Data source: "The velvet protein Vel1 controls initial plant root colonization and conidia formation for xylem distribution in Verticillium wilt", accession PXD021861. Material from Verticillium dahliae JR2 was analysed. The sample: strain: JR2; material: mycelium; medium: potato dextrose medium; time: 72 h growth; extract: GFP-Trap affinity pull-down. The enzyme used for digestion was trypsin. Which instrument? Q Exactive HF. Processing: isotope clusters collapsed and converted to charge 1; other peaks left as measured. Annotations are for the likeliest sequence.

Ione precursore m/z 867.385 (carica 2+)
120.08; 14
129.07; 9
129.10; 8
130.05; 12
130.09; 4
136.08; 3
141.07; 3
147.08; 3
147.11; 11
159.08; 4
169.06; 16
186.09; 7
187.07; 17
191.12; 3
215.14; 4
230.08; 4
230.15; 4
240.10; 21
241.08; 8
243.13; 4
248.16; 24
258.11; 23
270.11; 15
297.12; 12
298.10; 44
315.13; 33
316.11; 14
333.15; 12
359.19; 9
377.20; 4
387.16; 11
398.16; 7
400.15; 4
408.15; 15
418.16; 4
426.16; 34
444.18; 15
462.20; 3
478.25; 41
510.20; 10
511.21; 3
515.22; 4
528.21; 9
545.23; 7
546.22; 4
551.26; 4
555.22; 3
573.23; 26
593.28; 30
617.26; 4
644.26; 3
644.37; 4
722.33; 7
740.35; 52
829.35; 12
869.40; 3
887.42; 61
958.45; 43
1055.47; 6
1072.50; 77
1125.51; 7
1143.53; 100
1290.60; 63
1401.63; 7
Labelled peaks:
y1 147.11
y2 248.16
y3 377.20
y4 478.25
y5 593.28
y6 740.35
y7 887.42
y8 958.45
y9 1072.50
y10 1143.53
y11 1290.60
b2 187.07
b3 316.11
b4 444.18
y1-H2O 129.10
y1-NH3 130.09
y2-H2O 230.15
y6-H2O 722.33
y7-H2O 869.40
y9-NH3 1055.47
y12-NH3 1401.63
b2-H2O 169.06
b3-H2O 298.10
b5-H2O 573.23
b8-H2O 829.35
a2 159.08
int AN 186.09
int EQ-H2O 240.10
int EQ 258.11
int GEQ-H2O 297.12
int GEQ 315.13
int GEQF 462.20
immonium F 120.08
Proposed peptide: EGEQFANAFFDTETK
How sure: 0.99
Mods: none; Molecular formula: C77H108N18O28; Calculated monoisotopic mass: 1732.7580 Da; Matched intensity: 78%; Backbone bonds with an ion: 13 of 14; Precursor neutral mass: 1732.755 Da; Residues the ladder does not order: E1-G2